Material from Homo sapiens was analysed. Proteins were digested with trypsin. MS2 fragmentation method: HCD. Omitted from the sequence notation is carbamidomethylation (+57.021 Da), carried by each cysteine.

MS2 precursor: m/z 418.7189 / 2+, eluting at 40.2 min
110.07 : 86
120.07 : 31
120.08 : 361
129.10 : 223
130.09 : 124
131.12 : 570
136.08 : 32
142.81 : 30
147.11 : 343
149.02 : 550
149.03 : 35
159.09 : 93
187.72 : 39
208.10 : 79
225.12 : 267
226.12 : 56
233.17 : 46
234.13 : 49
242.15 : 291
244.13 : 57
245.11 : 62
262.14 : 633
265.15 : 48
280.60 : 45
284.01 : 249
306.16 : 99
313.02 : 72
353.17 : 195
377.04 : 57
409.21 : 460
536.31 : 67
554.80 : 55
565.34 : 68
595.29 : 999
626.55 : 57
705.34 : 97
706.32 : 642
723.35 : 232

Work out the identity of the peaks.
147.11 y1, 262.14 y2, 409.21 y3, 595.29 y4, 723.35 y5, 242.15 b2, 129.10 y1-18, 130.09 y1-17, 244.13 y2-18, 245.11 y2-17, 705.34 y5-18, 706.32 y5-17, 353.17 y5-18^2, 225.12 b2-17, 120.08 F immonium, 159.09 W immonium

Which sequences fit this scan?
LQWFDK
ID confidence: firm

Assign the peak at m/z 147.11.
The signal at m/z 147.11 corresponds to y1, namely the last residue (K), charge 1+.

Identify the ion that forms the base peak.
The signal at m/z 595.29 corresponds to y4, namely the last 4 residues (WFDK), charge 1+.

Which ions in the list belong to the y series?
y1, y2, y3, y4 and y5.